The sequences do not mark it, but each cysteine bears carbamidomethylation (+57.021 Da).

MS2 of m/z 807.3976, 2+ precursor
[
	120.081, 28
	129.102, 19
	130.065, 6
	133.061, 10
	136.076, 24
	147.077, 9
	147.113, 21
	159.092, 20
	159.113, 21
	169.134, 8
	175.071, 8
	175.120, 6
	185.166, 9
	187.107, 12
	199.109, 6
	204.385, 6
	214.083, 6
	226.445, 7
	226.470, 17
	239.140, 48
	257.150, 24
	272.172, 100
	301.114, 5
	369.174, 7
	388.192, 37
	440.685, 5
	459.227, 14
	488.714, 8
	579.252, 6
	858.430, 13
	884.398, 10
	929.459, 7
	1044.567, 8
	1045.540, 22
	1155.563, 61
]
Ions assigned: 175.120: y1, 272.172: y2, 858.430: y8, 929.459: y9, 1155.563: y11, 257.150: b2, 388.192: b3, 459.227: b4, 239.140: b2-H2O, 369.174: APEA internal
Peptide call: [Acetyl]-TIMAPEAAAESLDPR
Confidence: 99%
Could also be: none found
PTMs: acetylation on the N-terminus
Calculated monoisotopic mass: 1612.7767 Da
Mass error: +2.5 ppm
Intensity explained: 51%
Bonds covered: 7 of 14
Precursor neutral mass: 1612.781 Da
Stretches of unproven order: T1-I2, P5-E6, A8-D13

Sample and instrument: Experimental condition: organism: Mycobacterium smegmatis; material: cell lysate immunoprecipitate; treatment: anti-FLAG pull-down; time: 12 h growth. Digestion of the proteins employed trypsin. Instrument: orbitrap (fragmentation by HCD).